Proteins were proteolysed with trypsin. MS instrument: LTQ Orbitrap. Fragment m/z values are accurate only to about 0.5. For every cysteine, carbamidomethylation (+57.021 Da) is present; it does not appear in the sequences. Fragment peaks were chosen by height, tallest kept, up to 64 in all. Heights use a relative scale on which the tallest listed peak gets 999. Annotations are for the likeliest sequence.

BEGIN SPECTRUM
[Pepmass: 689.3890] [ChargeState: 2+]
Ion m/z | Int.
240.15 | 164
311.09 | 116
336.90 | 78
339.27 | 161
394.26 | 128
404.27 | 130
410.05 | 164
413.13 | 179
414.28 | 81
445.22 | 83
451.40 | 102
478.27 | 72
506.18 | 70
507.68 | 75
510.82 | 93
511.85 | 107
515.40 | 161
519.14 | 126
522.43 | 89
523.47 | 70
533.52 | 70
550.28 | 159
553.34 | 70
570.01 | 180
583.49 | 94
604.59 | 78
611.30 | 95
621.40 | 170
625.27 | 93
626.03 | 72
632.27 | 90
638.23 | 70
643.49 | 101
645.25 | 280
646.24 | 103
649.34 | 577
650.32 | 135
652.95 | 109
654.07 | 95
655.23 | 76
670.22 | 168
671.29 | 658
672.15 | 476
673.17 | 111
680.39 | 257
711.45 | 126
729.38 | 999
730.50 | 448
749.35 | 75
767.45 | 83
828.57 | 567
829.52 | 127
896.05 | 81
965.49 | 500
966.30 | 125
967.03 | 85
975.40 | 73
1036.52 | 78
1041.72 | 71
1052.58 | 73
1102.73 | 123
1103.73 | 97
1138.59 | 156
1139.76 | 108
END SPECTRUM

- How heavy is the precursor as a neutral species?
  Take the m/z, subtract 1.00728, multiply what remains by 2, and you get 1376.763 Da.

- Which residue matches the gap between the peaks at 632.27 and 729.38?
  That is a gap of 97.11, so it matches proline (P) (residue mass 97.05).

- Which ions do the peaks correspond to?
  240.15 (b2) | 404.27 (y3) | 550.28 (b5) | 570.01 (y10++) | 621.40 (a6) | 632.27 (y5) | 649.34 (b6) | 650.32 (b6 M+1) | 680.39 (prec-H2O++) | 729.38 (y6) | 730.50 (y6 M+1) | 828.57 (y7) | 829.52 (y7 M+1) | 1041.72 (y9) | 1102.73 (b10) | 1103.73 (b10 M+1) | 1138.59 (y10) | 1139.76 (y10 M+1)

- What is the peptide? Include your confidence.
  [Gln->pyro-Glu]-QKPNVVPVEKEK
Posterior probability: 99%

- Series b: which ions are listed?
  b2, b5, b6 and b10.

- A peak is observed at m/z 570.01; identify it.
  m/z 570.01 is identified as y10++, representing the last 10 residues (PNVVPVEKEK), charge 2+.

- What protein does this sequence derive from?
  Tyrosine-protein kinase JAK1 (Jak1, P52332), residues 326 to 337.